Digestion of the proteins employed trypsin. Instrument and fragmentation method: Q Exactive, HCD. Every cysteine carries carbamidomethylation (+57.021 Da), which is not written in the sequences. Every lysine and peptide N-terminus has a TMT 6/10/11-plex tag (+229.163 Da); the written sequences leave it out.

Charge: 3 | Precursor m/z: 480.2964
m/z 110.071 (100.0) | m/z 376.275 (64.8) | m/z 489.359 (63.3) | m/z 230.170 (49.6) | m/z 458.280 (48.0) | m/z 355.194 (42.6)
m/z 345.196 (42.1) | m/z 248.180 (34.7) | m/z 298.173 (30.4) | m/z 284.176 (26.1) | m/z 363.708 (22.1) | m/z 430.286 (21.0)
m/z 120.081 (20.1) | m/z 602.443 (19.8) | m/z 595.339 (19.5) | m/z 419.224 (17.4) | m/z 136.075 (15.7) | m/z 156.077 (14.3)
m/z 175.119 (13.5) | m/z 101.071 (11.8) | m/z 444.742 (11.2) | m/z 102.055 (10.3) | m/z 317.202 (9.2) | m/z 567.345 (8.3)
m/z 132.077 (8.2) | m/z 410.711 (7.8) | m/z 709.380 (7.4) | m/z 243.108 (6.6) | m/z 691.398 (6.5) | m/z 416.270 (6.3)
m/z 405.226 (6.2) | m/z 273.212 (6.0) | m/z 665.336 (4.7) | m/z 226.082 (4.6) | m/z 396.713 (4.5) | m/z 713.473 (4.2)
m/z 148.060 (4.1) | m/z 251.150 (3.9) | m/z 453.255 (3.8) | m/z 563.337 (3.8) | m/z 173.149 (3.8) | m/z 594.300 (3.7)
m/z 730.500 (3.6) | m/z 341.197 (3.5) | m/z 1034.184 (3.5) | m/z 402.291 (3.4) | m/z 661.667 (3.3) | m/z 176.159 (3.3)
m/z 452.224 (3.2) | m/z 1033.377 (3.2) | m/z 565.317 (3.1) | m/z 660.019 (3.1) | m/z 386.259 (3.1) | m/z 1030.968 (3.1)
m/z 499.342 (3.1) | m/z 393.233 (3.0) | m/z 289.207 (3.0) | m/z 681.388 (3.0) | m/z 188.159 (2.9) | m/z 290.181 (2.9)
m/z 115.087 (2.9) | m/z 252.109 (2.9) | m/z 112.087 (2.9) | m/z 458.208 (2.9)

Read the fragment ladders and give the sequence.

Precursor m/z 480.2964, charge 3+, neutral mass 1437.867 Da.

The y-ion series, read from the C-terminus, with a start of 19.018 (water plus a proton):
y1 376.275: +357.257 = K(+229.16)
y2 489.359: +113.084 = L/I
y3 602.443: +113.084 = L/I
y4 730.500: +128.057 = Q
MH+ minus the last y ion: 708.37 = unidentified residues

We read the b series from the N-terminus, starting from a proton (1.007):
b1 345.196: +344.189 = D with the terminal +229.16
b2 458.280: +113.084 = L/I
b3 595.339: +137.059 = H
b4 709.380: +114.041 = N

The assignment is DLHNQIIK, and calculation gives its mass as 1437.871 Da. Caveat: nothing in these steps tells L from I.

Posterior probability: 0.99
Peak assignments:
101.071,imm Q
110.071,imm H
230.170,tag ion
243.108,internal NQ
251.150,internal LH
252.109,internal HN
298.173,b3^2
317.202,a1
345.196,b1
355.194,b4^2
376.275,y1
410.711,b5-17^2
419.224,b5^2
430.286,a2
458.280,b2
489.359,y2
567.345,a3
595.339,b3
602.443,y3
681.388,a4
709.380,b4
713.473,y4-17
730.500,y4